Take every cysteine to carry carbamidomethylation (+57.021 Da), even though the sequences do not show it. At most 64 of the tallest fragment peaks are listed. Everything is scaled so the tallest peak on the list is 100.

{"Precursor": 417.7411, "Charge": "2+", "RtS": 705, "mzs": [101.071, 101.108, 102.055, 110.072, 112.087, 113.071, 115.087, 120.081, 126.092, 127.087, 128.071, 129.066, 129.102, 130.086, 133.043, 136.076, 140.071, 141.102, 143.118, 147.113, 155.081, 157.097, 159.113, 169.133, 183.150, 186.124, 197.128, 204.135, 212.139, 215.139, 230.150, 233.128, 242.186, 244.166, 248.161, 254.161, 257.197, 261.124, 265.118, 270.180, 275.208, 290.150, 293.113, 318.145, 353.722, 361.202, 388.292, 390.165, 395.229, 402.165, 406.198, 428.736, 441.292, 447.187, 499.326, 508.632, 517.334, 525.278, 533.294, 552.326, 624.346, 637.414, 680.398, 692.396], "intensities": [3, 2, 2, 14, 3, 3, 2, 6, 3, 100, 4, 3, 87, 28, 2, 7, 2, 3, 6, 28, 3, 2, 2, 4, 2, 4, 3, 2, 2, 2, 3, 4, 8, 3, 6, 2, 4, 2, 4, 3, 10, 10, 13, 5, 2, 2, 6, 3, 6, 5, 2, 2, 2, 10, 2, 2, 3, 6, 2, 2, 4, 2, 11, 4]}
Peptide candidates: {"VMSEIKK": "good"}
Precursor error: -0.5 ppm
Cleavages seen: 4 of 6
Taxon: Mus musculus
Observed mass: 833.468 Da
Fragment annotation:
- imm. K, 101.108
- imm. E, 102.055
- y1-H2O, 129.102
- y1-NH3, 130.086
- y1, 147.113
- y2-H2O, 257.197
- y2, 275.208
- a3, 290.150
- b3, 318.145
- y3, 388.292
- b4, 447.187
- y4-H2O, 499.326
- y4, 517.334

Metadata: The sample derives from Mus musculus. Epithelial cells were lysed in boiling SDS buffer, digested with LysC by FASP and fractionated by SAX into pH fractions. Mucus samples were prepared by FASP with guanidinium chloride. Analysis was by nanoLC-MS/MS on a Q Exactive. Experimental condition: fraction: SAX fraction pH 11. The data were collected using HCD fragmentation.